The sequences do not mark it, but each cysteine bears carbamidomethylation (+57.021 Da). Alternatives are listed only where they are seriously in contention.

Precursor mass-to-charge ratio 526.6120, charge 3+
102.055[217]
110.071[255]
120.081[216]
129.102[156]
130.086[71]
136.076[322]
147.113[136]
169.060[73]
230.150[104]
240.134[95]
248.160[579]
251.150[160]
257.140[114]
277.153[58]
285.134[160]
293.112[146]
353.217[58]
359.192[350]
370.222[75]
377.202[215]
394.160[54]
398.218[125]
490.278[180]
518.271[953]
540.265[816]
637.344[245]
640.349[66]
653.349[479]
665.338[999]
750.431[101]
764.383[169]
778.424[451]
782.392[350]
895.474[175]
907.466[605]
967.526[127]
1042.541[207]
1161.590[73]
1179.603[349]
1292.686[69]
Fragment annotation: {"y1 +K": 147.113, "y2 +T": 248.160, "y3 +E": 377.202, "y4 +Y": 540.265, "y5 +L": 653.349, "y6 +E": 782.392, "y7 +L": 895.474, "y8 +F": 1042.541, "y9 +H": 1179.603, "y10 +I": 1292.686, "y1-H2O": 129.102, "y1-NH3": 130.086, "y2-H2O": 230.150, "y3-H2O": 359.192, "y6-H2O": 764.383, "y9-H2O": 1161.590, "b2-H2O": 169.060, "b5-H2O": 518.271, "b6-H2O": 665.338, "b7-H2O": 778.424, "b8-H2O": 907.466, "a1": 102.055, "int. IH": 251.150, "int. HF-CO": 257.140, "int. LY": 277.153, "int. HF": 285.134, "int. YE": 293.112, "int. YET": 394.160, "int. IHF": 398.218, "H immonium": 110.071, "F immonium": 120.081, "Y immonium": 136.076}
Shortlist:
  EGVIHFLELYETK (confidence 99%)
Calculated mass: 1576.8137 Da | Share of listed intensity explained: 91% | Bonds covered: 10 of 12 | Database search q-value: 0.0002 | Residues whose order the peaks leave open: E1-V3

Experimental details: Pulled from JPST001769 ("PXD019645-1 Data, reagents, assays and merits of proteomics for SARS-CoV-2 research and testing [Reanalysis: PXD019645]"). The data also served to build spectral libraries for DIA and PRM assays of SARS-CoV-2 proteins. The peptides come from proteins digested with trypsin. Instrument of acquisition: Orbitrap Fusion Lumos.